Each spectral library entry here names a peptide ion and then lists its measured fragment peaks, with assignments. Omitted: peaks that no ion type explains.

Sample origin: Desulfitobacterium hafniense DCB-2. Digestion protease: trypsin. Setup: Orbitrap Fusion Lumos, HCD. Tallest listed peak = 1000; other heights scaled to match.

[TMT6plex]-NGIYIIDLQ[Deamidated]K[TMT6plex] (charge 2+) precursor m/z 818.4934
  136.076 <103> = Imm-Y
  230.171 <1000> = whole tag
  249.161 <80> = internal-IY-CO
  277.155 <49> = internal-IY
  316.219 <109> = a1+
  334.178 <42> = internal-GIY
  342.203 <45> = internal-IID
  344.214 <306> = b1+
  373.241 <94> = a2+
  376.277 <573> = y1+
  401.236 <605> = b2+
  447.262 <31> = internal-GIYI
  486.326 <471> = a3+
  487.309 <32> = y2-H2O+
  505.269 <42> = internal-YIID
  505.320 <221> = y2+
  514.321 <601> = b3+
  618.405 <617> = y3+
  649.389 <182> = a4+
  660.358 <38> = b4-NH3+
  677.384 <849> = b4+
  733.431 <375> = y4+
  762.473 <127> = a5+
  773.442 <82> = b5-NH3+
  790.469 <474> = b5+
  809.978 <108> = precursor-NH3++
  846.516 <332> = y5+
  903.554 <173> = b6+
  959.600 <225> = y6+
  1001.553 <68> = b7-NH3+
  1018.580 <529> = b7+
  1104.658 <30> = y7-H2O+
  1122.664 <307> = y7+
  1131.663 <105> = b8+
  1235.744 <34> = y8+
  1243.677 <35> = b9-NH3+
  1260.706 <108> = b9+
  1292.769 <99> = y9+
Confidence: very high

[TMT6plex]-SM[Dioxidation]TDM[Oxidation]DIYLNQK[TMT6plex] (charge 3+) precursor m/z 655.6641
  136.076 <625> = Imm-Y
  230.171 <601> = whole tag
  249.161 <110> = internal-IY-CO
  263.070 <110> = internal-DM[Oxidation]
  277.156 <36> = internal-IY
  317.203 <67> = b1+
  376.277 <603> = y1+
  480.234 <141> = b2+
  486.326 <46> = y2-H2O+
  487.310 <126> = y2-NH3+
  504.336 <264> = y2+
  553.288 <44> = a3+
  581.283 <134> = b3+
  601.352 <138> = y3-NH3+
  618.379 <533> = y3+
  696.309 <542> = b4+
  714.437 <89> = y4-NH3+
  731.463 <219> = y4+
  779.346 <43> = b5-CH4SO+
  843.345 <77> = b5+
  877.500 <64> = y5-NH3+
  894.374 <865> = b6-CH4SO+
  894.527 <151> = y5+
  958.372 <1000> = b6+
  1007.458 <132> = b7-CH4SO+
  1071.456 <195> = b7+
  1170.522 <52> = b8-CH4SO+
  1234.521 <42> = b8+
Confidence: high

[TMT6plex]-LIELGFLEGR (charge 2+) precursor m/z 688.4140
  102.055 <47> = Imm-E
  112.087 <54> = Imm-R-NH3
  120.081 <304> = Imm-F
  158.093 <215> = y1-NH3+
  175.120 <275> = y1+
  215.115 <119> = y2-NH3+
  215.140 <73> = internal-IE-CO
  230.171 <1000> = whole tag
  232.141 <674> = y2+
  243.135 <168> = internal-IE
  300.157 <50> = internal-ELG
  315.261 <405> = a1+
  318.182 <111> = internal-LGF
  343.256 <666> = b1+
  344.158 <65> = y3-NH3+
  361.185 <71> = y3+
  428.346 <81> = a2+
  447.226 <81> = internal-ELGF
  456.340 <285> = b2+
  457.242 <49> = y4-NH3+
  474.269 <60> = y4+
  557.389 <98> = a3+
  585.384 <544> = b3+
  621.338 <56> = y5+
  670.473 <48> = a4+
  678.360 <198> = y6+
  679.409 <52> = precursor-H2O++
  698.468 <195> = b4+
  755.490 <762> = b5+
  791.444 <428> = y7+
  874.564 <259> = a6+
  902.479 <64> = y8-H2O+
  902.559 <577> = b6+
  920.487 <358> = y8+
  1015.644 <171> = b7+
  1033.571 <645> = y9+
  1144.686 <120> = b8+
Confidence: very high

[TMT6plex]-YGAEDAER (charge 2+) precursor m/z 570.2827
  102.055 <76> = Imm-E
  112.087 <50> = Imm-R-NH3
  136.076 <52> = Imm-Y
  157.109 <23> = y1-H2O+
  158.093 <145> = y1-NH3+
  159.077 <22> = internal-DA-CO
  173.093 <50> = internal-AE-CO
  175.120 <708> = y1+
  187.072 <25> = internal-DA
  201.088 <74> = internal-AE
  227.067 <26> = internal-ED-H2O
  230.171 <459> = whole tag
  245.078 <36> = internal-ED
  258.110 <21> = internal-GAE
  287.136 <75> = y2-NH3+
  298.105 <19> = internal-AED-H2O
  304.163 <38> = y2+
  316.115 <59> = internal-AED
  358.174 <52> = y3-NH3+
  365.240 <114> = a1+
  373.137 <44> = internal-GAED
  375.200 <735> = y3+
  393.235 <146> = b1+
  450.257 <118> = b2+
  473.201 <42> = y4-NH3+
  490.228 <146> = y4+
  493.299 <74> = a3+
  521.294 <239> = b3+
  561.277 <23> = precursor-H2O++
  619.271 <26> = y5+
  622.342 <73> = a4+
  650.337 <227> = b4+
  690.308 <41> = y6+
  730.303 <24> = y7-NH3+
  747.329 <228> = y7+
  765.364 <1000> = b5+
  808.407 <55> = a6+
  836.402 <228> = b6+
  937.449 <79> = a7+
  965.443 <112> = b7+
Confidence: very high

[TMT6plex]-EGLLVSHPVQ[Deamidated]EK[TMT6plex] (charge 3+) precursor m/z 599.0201
  110.072 <968> = Imm-H
  169.134 <437> = internal-PV-CO
  197.104 <120> = internal-SH-CO
  197.129 <179> = internal-PV
  225.099 <83> = internal-SH
  230.171 <310> = whole tag
  235.120 <54> = internal-HP
  326.173 <81> = internal-PVQ[Deamidated]
  331.220 <28> = a1+
  359.215 <75> = b1+
  376.278 <329> = y1+
  415.747 <142> = y5++
  416.236 <91> = b2+
  474.281 <34> = b7-H2O++
  474.783 <38> = b7-H2O++ 13C
  475.271 <68> = y6-H2O++
  483.287 <42> = b7++
  483.789 <46> = b7++ 13C
  487.310 <43> = y2-H2O+
  501.326 <142> = a3+
  505.321 <321> = y2+
  529.321 <607> = b3+
  614.410 <89> = a4+
  616.353 <103> = y3-H2O+
  634.364 <773> = y3+
  642.405 <856> = b4+
  713.479 <78> = a5+
  715.420 <23> = y4-H2O+
  733.432 <424> = y4+
  741.474 <598> = b5+
  800.511 <100> = a6+
  810.496 <377> = b6-H2O+
  812.472 <32> = y5-H2O+
  828.506 <728> = b6+
  830.485 <1000> = y5+
  937.570 <116> = a7+
  947.554 <52> = b7-H2O+
  965.565 <75> = b7+
Confidence: very high